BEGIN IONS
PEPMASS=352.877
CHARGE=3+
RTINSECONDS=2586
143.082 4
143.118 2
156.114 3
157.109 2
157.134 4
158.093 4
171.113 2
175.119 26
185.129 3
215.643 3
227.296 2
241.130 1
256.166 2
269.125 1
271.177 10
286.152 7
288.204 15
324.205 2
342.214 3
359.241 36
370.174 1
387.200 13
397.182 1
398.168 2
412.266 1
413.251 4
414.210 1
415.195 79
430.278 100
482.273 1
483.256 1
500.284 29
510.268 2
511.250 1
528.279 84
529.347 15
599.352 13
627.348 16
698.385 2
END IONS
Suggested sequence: REELVAAIR (prob. 99%)
Modifications: none
Chemical formula: C45H81N15O14
Monoisotopic mass: 1055.6087 Da
Explained intensity: 97%
Bonds covered: 7 of 8
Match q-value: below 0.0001
Stretches of unproven order: R1-E2
Annotation: 175.119: y1+; 288.204: y2+; 359.241: y3+; 430.278: y4+; 215.643: y4++; 529.347: y5+; 286.152: b2+; 415.195: b3+; 528.279: b4+; 627.348: b5+; 698.385: b6+; 157.109: y1-H2O+; 158.093: y1-NH3+; 271.177: y2-NH3+; 342.214: y3-NH3+; 412.266: y4-H2O+; 413.251: y4-NH3+; 269.125: b2-NH3+; 397.182: b3-H2O+; 398.168: b3-NH3+; 510.268: b4-H2O+; 511.250: b4-NH3+; 387.200: a3+; 500.284: a4+; 599.352: a5+; 143.082: internal AA; 143.118: internal VA-CO; 157.134: internal AI-CO; 171.113: internal VA; 185.129: internal AI; 256.166: internal AAI

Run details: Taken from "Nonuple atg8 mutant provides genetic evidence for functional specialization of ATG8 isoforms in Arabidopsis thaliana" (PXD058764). The sample was prepared from Arabidopsis thaliana. Sample conditions: strain: Col-0; material: seedlings, 7-day-old; extract: streptavidin pull-down of biotinylated proteins, on-bead trypsin digest. Digested with trypsin. Which instrument and fragmentation? Orbitrap Exploris 480 and HCD.